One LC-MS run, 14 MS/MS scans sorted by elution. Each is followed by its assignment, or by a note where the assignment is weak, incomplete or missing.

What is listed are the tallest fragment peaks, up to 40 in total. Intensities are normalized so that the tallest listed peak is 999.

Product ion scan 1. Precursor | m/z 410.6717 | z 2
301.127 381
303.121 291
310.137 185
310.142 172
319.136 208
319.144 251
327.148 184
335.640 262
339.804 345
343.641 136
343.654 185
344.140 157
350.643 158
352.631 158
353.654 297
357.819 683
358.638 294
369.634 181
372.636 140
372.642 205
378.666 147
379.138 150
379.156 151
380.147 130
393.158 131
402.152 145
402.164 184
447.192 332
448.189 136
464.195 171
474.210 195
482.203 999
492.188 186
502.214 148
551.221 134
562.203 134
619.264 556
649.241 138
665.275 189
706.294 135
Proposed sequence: none found

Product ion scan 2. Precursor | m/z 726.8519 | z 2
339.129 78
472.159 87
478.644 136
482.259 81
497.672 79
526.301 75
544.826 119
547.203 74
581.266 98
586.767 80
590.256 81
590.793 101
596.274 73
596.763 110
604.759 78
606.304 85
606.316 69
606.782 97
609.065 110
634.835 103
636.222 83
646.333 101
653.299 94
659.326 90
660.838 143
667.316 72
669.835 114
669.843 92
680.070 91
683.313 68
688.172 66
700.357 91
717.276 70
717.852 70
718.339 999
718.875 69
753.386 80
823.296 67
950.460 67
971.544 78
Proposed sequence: none found

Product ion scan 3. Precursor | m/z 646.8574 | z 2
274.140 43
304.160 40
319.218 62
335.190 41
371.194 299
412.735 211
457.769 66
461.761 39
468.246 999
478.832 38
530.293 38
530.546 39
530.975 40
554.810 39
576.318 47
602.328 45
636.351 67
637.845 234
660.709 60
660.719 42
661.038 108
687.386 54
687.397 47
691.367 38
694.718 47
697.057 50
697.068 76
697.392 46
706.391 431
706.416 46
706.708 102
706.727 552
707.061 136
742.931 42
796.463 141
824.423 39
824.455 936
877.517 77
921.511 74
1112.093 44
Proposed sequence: no peptide assigned

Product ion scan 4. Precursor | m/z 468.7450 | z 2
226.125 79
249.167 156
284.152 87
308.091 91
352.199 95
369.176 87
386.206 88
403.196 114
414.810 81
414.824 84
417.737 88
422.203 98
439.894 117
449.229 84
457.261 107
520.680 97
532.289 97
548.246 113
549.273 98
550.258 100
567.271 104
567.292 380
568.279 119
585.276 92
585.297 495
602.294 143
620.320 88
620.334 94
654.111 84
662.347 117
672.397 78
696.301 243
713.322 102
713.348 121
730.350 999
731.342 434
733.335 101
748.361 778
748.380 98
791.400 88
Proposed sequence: EKQAQYLG
ID confidence: 0.55
Alternatives: something unlisted (confidence 0.45)
Peak annotations: 730.350 (b6-H2O) | 748.361 (b6) | 585.297 (b5) | 731.342 (b6-NH3) | 567.292 (b5-H2O) | 568.279 (b5-NH3) | 386.206 (b3) | 284.152 (b5-H2O++) | 369.176 (b3-NH3)

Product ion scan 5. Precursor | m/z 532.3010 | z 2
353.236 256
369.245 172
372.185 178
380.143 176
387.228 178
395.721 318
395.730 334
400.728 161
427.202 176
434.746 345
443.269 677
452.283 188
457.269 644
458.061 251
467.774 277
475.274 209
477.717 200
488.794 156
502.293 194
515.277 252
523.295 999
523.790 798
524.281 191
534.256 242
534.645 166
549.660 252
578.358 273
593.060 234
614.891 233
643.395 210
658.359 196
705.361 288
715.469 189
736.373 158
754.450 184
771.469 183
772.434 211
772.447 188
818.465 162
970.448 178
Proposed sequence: EYKRQLLN
ID confidence: 0.80
Alternatives: something unlisted (confidence 0.20)
Peak annotations: 523.295 (precursor-H2O++) | 523.790 (precursor-NH3++) | 457.269 (b7-H2O++) | 705.361 (b5) | 467.774 (y7++) | 643.395 (y5) | 754.450 (y6-NH3) | 771.469 (y6) | 818.465 (b6) | 400.728 (b6-H2O++)

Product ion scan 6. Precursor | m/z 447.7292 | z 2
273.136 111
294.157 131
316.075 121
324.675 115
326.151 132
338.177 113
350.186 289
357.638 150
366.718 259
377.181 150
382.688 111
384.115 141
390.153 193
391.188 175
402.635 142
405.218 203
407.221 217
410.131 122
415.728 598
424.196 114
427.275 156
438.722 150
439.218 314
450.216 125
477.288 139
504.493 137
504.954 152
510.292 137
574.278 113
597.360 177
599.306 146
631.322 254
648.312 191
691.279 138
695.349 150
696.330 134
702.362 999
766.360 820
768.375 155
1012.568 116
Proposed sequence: unassigned

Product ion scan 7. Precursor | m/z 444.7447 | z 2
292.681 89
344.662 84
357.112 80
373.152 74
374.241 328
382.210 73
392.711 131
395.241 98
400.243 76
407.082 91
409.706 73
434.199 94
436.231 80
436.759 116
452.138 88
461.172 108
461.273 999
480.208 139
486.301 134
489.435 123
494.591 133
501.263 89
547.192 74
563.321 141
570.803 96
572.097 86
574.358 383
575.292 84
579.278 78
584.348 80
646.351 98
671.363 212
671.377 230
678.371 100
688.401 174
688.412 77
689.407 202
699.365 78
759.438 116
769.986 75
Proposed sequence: EANLSNLK
ID confidence: 0.98
From protein: Proteasome activator complex subunit 1 (Psme1, P97371)
Protein positions: 51-58
Organism: Mus musculus
Peak annotations: 461.273 (y4) | 574.358 (y5) | 374.241 (y3) | 671.377 (y6-NH3) | 688.401 (y6) | 759.438 (y7) | 436.231 (precursor-NH3++)

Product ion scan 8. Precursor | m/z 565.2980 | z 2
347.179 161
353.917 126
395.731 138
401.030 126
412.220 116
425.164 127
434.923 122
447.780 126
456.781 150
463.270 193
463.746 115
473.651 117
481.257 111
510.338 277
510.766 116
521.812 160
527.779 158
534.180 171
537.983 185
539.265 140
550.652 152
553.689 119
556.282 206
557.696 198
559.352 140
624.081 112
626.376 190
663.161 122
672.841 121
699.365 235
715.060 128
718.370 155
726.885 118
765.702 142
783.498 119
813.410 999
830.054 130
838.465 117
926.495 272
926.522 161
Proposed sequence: KEGPSSLNLQG
ID confidence: 0.90
From protein: Clustered mitochondria protein homolog (Cluh, Q5SW19)
Protein positions: 1305-1315
Organism: Mus musculus
Peak annotations: 813.410 (b8) | 926.495 (b9) | 699.365 (b7) | 556.282 (precursor-H2O++) | 527.779 (b10++) | 718.370 (y7) | 412.220 (b4) | 463.746 (b9++)

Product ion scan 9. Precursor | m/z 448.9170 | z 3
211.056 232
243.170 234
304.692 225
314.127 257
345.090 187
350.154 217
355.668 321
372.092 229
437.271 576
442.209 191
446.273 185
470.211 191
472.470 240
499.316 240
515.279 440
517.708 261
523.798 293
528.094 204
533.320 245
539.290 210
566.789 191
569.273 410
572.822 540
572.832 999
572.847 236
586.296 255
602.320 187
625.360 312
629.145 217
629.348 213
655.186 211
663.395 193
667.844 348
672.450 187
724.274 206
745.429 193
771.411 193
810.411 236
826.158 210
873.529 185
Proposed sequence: AEVGDKWIWLK
ID confidence: 0.80
Alternatives: something unlisted (confidence 0.20)
Peak annotations: 572.832 (y9++) | 437.271 (y6++) | 243.170 (y2-NH3) | 745.429 (y5) | 446.273 (y3) | 873.529 (y6)

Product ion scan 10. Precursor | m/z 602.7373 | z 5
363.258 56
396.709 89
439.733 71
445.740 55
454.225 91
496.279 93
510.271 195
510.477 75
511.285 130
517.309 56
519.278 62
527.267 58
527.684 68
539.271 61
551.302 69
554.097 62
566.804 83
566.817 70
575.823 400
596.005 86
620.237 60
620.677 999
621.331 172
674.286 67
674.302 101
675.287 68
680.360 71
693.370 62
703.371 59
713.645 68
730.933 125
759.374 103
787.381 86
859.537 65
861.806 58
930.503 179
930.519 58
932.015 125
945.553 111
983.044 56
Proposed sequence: none found

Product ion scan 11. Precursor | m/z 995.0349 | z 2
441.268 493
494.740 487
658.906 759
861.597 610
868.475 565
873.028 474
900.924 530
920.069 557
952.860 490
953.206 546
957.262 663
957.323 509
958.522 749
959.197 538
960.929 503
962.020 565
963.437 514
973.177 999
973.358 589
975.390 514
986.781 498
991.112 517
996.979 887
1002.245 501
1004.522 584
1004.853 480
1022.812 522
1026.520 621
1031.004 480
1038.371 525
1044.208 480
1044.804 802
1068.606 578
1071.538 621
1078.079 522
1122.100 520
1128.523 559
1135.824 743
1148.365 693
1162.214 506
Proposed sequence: unassigned

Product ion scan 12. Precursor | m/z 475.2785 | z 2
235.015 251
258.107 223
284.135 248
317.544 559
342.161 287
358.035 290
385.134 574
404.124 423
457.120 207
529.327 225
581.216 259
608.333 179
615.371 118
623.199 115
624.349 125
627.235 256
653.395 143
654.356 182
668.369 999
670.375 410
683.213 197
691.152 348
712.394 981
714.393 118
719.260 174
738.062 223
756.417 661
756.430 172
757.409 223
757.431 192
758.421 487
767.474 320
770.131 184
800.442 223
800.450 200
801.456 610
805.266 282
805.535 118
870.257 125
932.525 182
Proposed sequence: unassigned

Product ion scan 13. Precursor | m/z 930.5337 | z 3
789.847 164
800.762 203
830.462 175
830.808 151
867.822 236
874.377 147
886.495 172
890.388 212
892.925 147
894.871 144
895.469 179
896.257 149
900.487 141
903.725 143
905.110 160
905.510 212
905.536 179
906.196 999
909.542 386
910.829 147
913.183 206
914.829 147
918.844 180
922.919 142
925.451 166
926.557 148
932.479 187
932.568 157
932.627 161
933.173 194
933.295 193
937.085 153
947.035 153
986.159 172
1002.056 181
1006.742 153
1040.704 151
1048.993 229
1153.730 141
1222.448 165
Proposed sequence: no reliable match

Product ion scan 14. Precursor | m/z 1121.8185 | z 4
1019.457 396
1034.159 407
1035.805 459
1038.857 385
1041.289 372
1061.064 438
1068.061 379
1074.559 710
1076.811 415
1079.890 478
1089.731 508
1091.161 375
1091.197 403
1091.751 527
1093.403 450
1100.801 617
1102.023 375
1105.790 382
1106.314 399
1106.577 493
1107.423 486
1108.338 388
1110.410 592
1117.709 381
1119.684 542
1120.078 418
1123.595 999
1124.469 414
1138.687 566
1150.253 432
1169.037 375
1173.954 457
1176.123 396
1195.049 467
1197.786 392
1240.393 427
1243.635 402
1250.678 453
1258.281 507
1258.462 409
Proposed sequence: not identified

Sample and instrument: organism=Mus musculus. The study builds a DIA-MS peptidomics workflow for mouse plasma, using organ-derived peptides to make empirical spectral libraries. Peptide extracts from plasma and eleven organs were acquired by DDA and DIA, used to build libraries, and then applied to plasma DIA data. Endogenous peptide extraction from mouse plasma (6 µL equivalent) and organs (400 µg equivalent); timsTOF HT LC-MS with DDA and DIA acquisition; some liver DDA runs compare precursor charge ranges 1-5 and 2-5. Data were acquired on peptides that had not been treated with a protease. Instrument of acquisition: timsTOF HT.